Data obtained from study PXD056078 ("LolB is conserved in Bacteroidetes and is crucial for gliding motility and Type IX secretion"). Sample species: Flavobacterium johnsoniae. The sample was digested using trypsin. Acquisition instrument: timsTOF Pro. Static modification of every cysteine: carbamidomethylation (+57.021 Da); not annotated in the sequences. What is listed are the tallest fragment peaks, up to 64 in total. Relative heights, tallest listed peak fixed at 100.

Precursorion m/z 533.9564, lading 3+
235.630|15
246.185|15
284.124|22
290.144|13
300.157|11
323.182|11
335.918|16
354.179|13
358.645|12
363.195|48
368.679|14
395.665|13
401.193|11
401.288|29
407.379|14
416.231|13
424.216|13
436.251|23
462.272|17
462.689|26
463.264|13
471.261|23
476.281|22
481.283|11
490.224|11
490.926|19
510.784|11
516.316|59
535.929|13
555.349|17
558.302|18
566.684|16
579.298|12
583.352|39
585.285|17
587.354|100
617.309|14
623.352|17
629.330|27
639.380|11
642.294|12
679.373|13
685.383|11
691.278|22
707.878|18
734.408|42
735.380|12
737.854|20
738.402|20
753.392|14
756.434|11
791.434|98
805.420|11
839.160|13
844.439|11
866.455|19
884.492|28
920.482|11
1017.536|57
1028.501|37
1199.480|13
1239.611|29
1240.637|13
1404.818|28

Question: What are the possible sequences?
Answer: GKHIFPEGFADLLR (confidence 0.99)

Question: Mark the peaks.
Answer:
284.124	internal-PEG
300.157	internal-ADL
323.182	b_3
401.288	y_3
516.316	y_4
587.354	y_5
707.878	y_12^2
734.408	y_6
791.434	y_7
866.455	b_8
920.482	y_8
1017.536	y_9

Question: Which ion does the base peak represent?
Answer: The signal at m/z 587.354 corresponds to y_5, namely the last 5 residues (ADLLR), charge 1+.

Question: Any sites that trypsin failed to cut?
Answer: 1: after K2.

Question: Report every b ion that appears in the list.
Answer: b3 and b8.

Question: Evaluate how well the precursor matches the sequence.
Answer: Error -6.0 ppm vs. calculated m/z 533.9596.